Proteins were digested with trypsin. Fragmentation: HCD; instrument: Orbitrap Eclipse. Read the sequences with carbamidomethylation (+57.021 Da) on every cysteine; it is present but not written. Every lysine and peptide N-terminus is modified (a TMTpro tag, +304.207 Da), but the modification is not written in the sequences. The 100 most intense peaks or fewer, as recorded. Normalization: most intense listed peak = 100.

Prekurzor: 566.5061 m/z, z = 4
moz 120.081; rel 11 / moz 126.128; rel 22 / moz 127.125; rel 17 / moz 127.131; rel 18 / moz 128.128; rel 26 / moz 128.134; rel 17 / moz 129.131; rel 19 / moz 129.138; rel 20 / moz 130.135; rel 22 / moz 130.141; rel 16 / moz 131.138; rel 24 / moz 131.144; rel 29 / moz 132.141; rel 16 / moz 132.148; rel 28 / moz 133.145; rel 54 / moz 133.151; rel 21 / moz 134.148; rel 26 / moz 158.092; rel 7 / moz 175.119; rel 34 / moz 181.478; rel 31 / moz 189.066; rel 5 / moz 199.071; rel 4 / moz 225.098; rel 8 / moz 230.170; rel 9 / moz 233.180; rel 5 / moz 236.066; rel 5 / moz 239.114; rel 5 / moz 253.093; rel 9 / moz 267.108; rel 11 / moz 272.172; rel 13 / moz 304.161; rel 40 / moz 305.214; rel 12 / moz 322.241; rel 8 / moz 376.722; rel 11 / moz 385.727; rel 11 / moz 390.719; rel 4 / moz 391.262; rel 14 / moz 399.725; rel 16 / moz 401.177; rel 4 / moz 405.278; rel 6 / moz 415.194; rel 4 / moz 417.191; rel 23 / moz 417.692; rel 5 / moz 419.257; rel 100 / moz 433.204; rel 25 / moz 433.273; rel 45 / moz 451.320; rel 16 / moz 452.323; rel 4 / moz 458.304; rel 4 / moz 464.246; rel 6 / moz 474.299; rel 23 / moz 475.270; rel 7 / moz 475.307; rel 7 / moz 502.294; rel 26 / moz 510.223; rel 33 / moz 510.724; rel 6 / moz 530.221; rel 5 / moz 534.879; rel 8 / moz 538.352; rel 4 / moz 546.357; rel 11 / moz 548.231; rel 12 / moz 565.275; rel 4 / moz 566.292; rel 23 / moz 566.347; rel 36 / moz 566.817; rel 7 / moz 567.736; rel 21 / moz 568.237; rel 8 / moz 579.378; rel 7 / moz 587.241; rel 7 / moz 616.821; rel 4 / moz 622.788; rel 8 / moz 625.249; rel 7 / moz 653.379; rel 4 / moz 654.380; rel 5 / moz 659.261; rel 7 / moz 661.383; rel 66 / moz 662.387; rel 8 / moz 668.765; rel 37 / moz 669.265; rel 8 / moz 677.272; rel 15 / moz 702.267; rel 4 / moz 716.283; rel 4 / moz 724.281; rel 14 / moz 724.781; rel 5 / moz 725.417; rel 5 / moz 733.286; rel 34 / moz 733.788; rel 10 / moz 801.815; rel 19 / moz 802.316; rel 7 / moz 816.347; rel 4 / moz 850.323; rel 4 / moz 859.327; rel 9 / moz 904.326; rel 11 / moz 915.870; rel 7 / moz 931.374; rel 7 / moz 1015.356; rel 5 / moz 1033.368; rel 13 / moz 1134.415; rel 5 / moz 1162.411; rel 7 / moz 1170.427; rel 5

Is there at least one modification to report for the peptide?
Modifications to report: none.

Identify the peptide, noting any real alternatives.
QLDHESDDADREDEER
Posterior probability: 99%

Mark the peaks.
reporter at 126.13, reporter at 127.13, reporter at 127.13, reporter at 128.13, reporter at 128.13, reporter at 129.13, reporter at 129.14, reporter at 130.14, reporter at 130.14, reporter at 131.14, reporter at 131.14, reporter at 132.14, reporter at 132.15, reporter at 133.15, reporter at 133.15, reporter at 134.15, y1-NH3+ at 158.09, y1+ at 175.12, int. DH-CO at 225.10, int. HE-CO at 239.11, int. DH at 253.09, int. HE at 267.11, y2+ at 304.16, whole tag at 305.21, b4-H2O++ at 390.72, b4++ at 399.73, int. DRE at 401.18, a1+ at 405.28, y3-H2O+ at 415.19, y6++ at 417.19, y6++ isotope at 417.69, y3+ at 433.20, b1+ at 433.27, b5++ at 464.25, y8++ at 510.22, y8++ isotope at 510.72, y4-H2O+ at 530.22, y13+++ at 534.88, b2+ at 546.36, y4+ at 548.23, b8++ at 622.79, y10++ at 625.25, y5-H2O+ at 659.26, b3+ at 661.38, b3+ isotope at 662.39, y11++ at 668.77, y11++ isotope at 669.27, y5+ at 677.27, y12-H2O++ at 724.28, y12-H2O++ isotope at 724.78, y12++ at 733.29, y12++ isotope at 733.79, y13++ at 801.82, y13++ isotope at 802.32, y6-NH3+ at 816.35, y14-H2O++ at 850.32, y14++ at 859.33, y15++ at 915.87, y7-NH3+ at 931.37

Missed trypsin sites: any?
1, C-terminal to R11.

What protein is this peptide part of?
DmX-like protein 2 (Dmxl2, Q8BPN8, Mus musculus), residues 418 to 433.